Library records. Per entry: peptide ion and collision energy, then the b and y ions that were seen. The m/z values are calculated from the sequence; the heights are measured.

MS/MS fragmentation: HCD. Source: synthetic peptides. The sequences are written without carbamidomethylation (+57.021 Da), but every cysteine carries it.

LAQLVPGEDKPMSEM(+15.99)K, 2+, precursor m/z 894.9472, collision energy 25
294.148 2 y2
313.187 17 b3
426.271 30 b4
525.340 46 b5
632.781 8 y11++
682.315 2 y12++
738.316 7 y6
738.857 1 y13++
802.887 5 y14++
838.405 4 y15++
866.411 8 y7
981.438 2 y8
1167.502 1 y10
1264.555 100 y11
1363.623 5 y12

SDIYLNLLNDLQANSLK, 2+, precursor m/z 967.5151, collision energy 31
147.113 10 y1
203.066 8 b2
260.197 6 y2
316.150 100 b3
347.229 14 y3
461.272 25 y4
479.214 53 b4
532.309 41 y5
592.298 21 b5
660.367 24 y6
706.341 15 b6
773.452 25 y7
819.425 23 b7
888.479 25 y8
932.509 4 b8
1002.521 53 y9
1115.605 57 y10
1228.690 24 y11
1342.733 41 y12
1455.817 14 y13
1618.880 3 y14

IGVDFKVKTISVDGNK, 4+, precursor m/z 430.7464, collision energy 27
147.113 10 y1
171.113 9 b2
217.106 1 y4++
261.156 3 y2
266.640 2 y5++
270.181 2 b3
318.177 12 y3
366.698 1 y7++
385.208 13 b4
396.903 1 y11+++
396.904 1 b11+++
417.222 2 y8++
433.204 26 y4
445.926 27 y12+++
468.270 2 b13+++
484.268 8 y13+++
487.277 2 b14+++
494.795 4 b9++
517.291 11 y14+++
525.291 4 b15+++
530.803 8 y10++
532.273 9 y5
532.277 9 b5
536.298 100 y15+++
594.851 10 y11++
594.853 10 b11++
619.305 23 y6
644.387 2 b12++
660.372 2 b6
668.385 8 y12++
725.899 25 y13++
732.389 5 y7
833.436 4 y8
961.531 1 y9
1060.600 1 y10

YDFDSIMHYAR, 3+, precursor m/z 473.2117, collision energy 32
175.119 19 y1
246.156 14 y2
273.643 16 y4++
279.098 26 b2
339.163 18 y5++
395.705 9 y6++
409.219 38 y3
439.221 33 y7++
496.735 30 y8++
546.278 78 y4
570.269 30 y9++
627.782 24 y10++
677.319 100 y5
790.403 21 y6
877.435 36 y7
992.462 35 y8
1009.408 2 b8

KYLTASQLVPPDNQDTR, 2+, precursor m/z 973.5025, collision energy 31
175.119 3 y1
276.167 12 y2
405.250 3 b3
577.334 4 b5
633.295 10 y5
664.366 2 b6
748.322 4 y6
792.425 5 b7
845.375 5 y7
905.509 11 b8
942.428 100 y8
1004.578 26 b9
1041.496 17 y9
1154.580 11 y10
1282.639 3 y11
1369.671 9 y12
1440.708 5 y13
1541.755 5 y14

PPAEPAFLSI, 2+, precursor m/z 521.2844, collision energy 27
132.102 39 y1
219.134 98 y2
266.150 3 b3
332.218 4 y3
395.193 48 b4
563.282 32 b6
710.351 100 b7
823.435 80 b8
910.467 29 b9

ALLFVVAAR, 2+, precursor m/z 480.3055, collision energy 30
175.119 9 y1
185.128 56 b2
246.156 4 y2
298.213 20 b3
317.193 12 y3
416.262 43 y4
445.281 4 b4
515.330 73 y5
662.398 100 y6
775.482 58 y7